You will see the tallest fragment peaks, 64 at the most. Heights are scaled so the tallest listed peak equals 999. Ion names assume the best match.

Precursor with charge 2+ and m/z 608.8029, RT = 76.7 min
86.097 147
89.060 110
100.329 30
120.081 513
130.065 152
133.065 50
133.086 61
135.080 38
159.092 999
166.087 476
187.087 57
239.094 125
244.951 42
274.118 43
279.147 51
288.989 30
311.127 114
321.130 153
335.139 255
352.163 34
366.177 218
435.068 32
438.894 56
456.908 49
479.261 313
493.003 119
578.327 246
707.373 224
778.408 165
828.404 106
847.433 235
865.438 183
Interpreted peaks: 86.097 is imm. L/I, 120.081 is imm. F, 159.092 is imm. W, 166.087 is y1, 274.118 is internal SW, 352.163 is y2, 366.177 is b3, 479.261 is b4, 578.327 is b5, 707.373 is b6, 778.408 is b7, 847.433 is b8-H2O, 865.438 is b8
Interpretation: DLHLVEASWF, 99%
Chemical formula: C58H81N13O16; Monoisotopic mass: 1215.5924 Da; Intensity explained: 70%; Cleavages seen: 7 of 9; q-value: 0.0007; Protein's organism: Saccharomyces cerevisiae; Termini: one end was not made by the enzyme; Residues the ladder does not order: D1-H3

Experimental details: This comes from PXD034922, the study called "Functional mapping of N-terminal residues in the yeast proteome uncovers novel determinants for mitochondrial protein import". organism=Saccharomyces cerevisiae. The study tests whether N-terminal acetyltransferases NatA, NatB and NatC bind translating ribosomes that make specific sets of proteins, especially mitochondrial precursors for NatC. Protein A-tagged catalytic subunits (Ard1p, Nat3p, Mak3p) were immunoprecipitated by selective translating ribosome affinity purification, with an untagged strain as control. Co-purified proteins were identified by label-free LC-MS/MS in two independent experiments. Sample conditions: strain: BY4741; material: cells; genotype: ARD1-protein A tagged; treatment: bait Ard1p (NatA); extract: IgG affinity purification of translating ribosomes (sel-TRAP). Proteins were proteolysed with trypsin. Instrument and fragmentation method: Q Exactive, HCD.